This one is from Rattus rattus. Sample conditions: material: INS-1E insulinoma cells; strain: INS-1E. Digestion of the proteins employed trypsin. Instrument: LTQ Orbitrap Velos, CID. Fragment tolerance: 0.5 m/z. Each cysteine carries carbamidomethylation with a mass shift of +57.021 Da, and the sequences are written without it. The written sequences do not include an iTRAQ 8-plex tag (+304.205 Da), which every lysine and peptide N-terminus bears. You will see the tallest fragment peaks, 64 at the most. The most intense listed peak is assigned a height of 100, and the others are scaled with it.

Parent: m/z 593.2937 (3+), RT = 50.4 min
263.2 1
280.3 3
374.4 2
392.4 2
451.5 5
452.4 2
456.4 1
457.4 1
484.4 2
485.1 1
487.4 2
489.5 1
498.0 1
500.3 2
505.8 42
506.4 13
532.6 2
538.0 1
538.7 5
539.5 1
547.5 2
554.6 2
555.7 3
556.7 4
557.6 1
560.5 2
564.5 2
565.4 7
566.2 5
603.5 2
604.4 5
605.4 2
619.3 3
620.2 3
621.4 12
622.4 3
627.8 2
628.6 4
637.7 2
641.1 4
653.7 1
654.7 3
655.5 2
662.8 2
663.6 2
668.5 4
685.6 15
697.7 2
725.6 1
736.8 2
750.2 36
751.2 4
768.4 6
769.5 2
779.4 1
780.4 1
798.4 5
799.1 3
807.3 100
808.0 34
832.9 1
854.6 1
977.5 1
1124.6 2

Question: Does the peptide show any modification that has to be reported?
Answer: No reportable modification.

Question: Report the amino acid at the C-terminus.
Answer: Phenylalanine [F].

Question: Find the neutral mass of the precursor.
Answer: 1776.859 Da. Working: subtract the proton mass 1.00728 from the m/z, then multiply by 3.

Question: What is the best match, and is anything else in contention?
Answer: SIYGERFPDENF
How sure: 99%
Competing matches: none close

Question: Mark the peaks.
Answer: 280.3 = y2, 487.4 = b2-H2O, 505.8 = b6 2+, 604.4 = y5-NH3, 605.4 = y5-NH3 isotope, 621.4 = y5, 622.4 = y5 isotope, 637.7 = y10 2+, 668.5 = b3, 685.6 = b9 2+, 750.2 = b10 2+, 768.4 = y6, 769.5 = y6 isotope, 807.3 = b11 2+